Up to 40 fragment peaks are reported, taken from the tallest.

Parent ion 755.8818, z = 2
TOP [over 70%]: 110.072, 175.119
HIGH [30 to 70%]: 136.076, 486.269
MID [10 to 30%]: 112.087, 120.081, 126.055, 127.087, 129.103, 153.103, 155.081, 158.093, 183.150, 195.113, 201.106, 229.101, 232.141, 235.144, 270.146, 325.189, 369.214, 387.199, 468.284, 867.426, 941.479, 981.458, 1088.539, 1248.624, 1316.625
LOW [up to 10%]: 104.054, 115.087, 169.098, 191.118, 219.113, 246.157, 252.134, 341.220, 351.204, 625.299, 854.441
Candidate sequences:
1. VYGPLNELTYEGR (confidence 0.99)
Chemical formula: C68H103N17O22
Calculated mass: 1509.7464 Da
Share of listed intensity explained: 34%
Backbone bonds with an ion: 6 of 12
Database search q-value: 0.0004
Order taken from the database: V1-Y2, G3-L5, E7-L8, T9-E11
Annotated peaks:
- imm(R-NH3), 112.087
- imm(Y), 136.076
- y1-NH3, 158.093
- y1, 175.119
- y2, 232.141
- a2, 235.144
- internal PLN, 325.189
- y5, 625.299
- y7, 867.426
- y8, 981.458
- y11, 1248.624

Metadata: This one is from Chlamydomonas reinhardtii. Experimental condition: strain: M32; genotype: wild type; material: isolated cilia. Protease for the digest: trypsin. For these measurements the instrument was Q Exactive HF and fragmentation was done by HCD.